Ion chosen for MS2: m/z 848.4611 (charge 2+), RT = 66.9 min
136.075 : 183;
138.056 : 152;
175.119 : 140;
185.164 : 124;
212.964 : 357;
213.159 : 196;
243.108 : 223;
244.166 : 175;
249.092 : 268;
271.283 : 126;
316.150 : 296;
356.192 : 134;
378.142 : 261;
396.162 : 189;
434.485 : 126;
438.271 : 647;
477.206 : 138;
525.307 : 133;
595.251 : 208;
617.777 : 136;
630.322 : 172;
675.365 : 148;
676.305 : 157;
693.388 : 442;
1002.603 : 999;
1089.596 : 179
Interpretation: TM[Oxidation]FAGAVPVLPASPPPK - near certain
Molecular formula: C79H126N18O21S | Monoisotopic mass: 1694.9066 Da | Error: +0.6 ppm | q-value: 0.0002 | Species: Bos taurus | Residues the ladder does not order: T1-M2, A4-A6, P8-L10, P11-A12, P16-K17
Annotation:
136.075 : 183 ?;
138.056 : 152 ?;
175.119 : 140 ?;
185.164 : 124 int. VL-CO;
212.964 : 357 ?;
213.159 : 196 int. VL;
243.108 : 223 ?;
244.166 : 175 y2;
249.092 : 268 b2;
271.283 : 126 ?;
316.150 : 296 ?;
356.192 : 134 ?;
378.142 : 261 b3-H2O;
396.162 : 189 b3;
434.485 : 126 ?;
438.271 : 647 y4;
477.206 : 138 ?;
525.307 : 133 y5;
595.251 : 208 b6;
617.777 : 136 ?;
630.322 : 172 b7-CH4SO;
675.365 : 148 ?;
676.305 : 157 b7-H2O;
693.388 : 442 y7;
1002.603 : 999 y10;
1089.596 : 179 ?

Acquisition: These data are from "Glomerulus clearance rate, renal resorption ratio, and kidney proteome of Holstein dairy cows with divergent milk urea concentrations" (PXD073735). This one is from Bos taurus. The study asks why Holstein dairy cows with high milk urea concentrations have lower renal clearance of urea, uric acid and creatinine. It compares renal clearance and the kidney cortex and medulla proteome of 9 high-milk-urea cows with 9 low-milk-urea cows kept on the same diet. The sample: strain: German Holstein; material: kidney cortex and medulla; medium: total mixed ration, 15% crude protein. Enzyme used for proteolysis: trypsin. Measurements were performed with Q Exactive HF as the instrument.